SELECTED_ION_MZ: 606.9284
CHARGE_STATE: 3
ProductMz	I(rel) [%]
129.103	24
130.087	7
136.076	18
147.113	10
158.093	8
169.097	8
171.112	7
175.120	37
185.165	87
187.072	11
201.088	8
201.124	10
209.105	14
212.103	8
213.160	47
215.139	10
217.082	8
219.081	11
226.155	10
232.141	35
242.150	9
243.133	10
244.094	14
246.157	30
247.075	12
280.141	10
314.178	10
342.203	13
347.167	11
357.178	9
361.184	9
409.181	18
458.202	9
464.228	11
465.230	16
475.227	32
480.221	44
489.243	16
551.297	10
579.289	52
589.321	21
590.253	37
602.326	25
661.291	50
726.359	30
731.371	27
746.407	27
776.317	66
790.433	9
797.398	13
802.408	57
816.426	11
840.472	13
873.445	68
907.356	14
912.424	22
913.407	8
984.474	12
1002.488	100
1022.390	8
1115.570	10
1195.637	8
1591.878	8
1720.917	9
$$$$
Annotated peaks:
175.120,y1
232.141,y2
347.167,y3
475.227,y4
590.253,y5
661.291,y6
776.317,y7
907.356,y8
1022.390,y9
280.141,b3
409.181,b4
480.221,b5
579.289,b6
726.359,b7
797.398,b8
912.424,b9
158.093,y1-NH3
458.202,y4-NH3
551.297,a6
Likeliest peptide: AAHEAVFADMDADQDGR - confident
Modified residues: none | Molecular formula: C74H111N23O29S | Precursor error: -0.3 ppm | Explained intensity: 37% | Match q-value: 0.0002 | Source protein: Calerythrin (SRIMR7_39055, A0ABY3ZEB1) | Position in protein: 55-71 | Organism: Streptomyces rimosus | Measured neutral mass: 1817.763 Da

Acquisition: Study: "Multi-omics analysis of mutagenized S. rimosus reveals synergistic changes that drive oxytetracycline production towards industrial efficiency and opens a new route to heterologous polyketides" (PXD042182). The sample was taken from Streptomyces rimosus subsp. rimosus. Conditions of this sample: material: cells. The proteins underwent trypsin digestion. The peptides were measured on Q Exactive HF. The peak lists were processed by MaxQuant, which moves fragments of known charge to their 1+ m/z.